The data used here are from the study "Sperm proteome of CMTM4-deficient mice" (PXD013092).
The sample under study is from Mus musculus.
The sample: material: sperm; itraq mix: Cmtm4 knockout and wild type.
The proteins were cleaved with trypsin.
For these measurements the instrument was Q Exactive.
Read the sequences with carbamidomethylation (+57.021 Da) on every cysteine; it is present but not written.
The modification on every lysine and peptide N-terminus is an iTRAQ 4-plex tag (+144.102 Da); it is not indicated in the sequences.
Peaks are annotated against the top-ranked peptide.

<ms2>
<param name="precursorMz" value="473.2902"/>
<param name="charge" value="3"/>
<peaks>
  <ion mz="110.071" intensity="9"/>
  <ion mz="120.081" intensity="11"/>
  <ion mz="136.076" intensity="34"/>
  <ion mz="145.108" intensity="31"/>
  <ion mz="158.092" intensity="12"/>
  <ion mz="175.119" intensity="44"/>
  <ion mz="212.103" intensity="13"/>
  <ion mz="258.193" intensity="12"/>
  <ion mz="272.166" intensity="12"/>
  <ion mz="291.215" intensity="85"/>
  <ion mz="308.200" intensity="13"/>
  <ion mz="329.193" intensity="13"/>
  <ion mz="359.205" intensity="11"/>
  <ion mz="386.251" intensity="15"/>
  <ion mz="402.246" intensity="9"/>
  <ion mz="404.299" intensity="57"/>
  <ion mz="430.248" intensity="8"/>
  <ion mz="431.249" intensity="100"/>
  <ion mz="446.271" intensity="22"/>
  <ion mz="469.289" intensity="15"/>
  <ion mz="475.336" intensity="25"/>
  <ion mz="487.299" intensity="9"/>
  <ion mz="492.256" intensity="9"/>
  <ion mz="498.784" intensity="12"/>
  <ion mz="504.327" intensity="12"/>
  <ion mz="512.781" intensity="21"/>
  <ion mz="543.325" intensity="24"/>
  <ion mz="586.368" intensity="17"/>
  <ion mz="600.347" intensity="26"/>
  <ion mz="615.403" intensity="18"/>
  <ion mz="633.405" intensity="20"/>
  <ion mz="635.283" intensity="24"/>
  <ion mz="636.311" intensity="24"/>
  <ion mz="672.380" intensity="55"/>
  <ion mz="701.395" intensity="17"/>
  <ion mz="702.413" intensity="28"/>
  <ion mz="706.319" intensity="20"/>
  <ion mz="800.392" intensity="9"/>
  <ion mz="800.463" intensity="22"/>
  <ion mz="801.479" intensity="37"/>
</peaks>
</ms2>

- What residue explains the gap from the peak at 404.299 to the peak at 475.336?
  The spacing comes out at 71.037. That corresponds to alanine (A), residue mass 71.037.

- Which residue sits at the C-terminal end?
  Lysine (K)

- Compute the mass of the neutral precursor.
  1416.849 Da, obtained as 3 × (m/z − 1.00728).

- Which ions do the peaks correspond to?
  cleaved tag 145.108
b1 258.193
y1 291.215
y5-H2O 2+ 308.200
b2 386.251
y2 404.299
b3-H2O 469.289
y3 475.336
b3 487.299
y5 633.405
b5 672.380

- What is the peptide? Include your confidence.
  LQTQGLGTALK, 0.99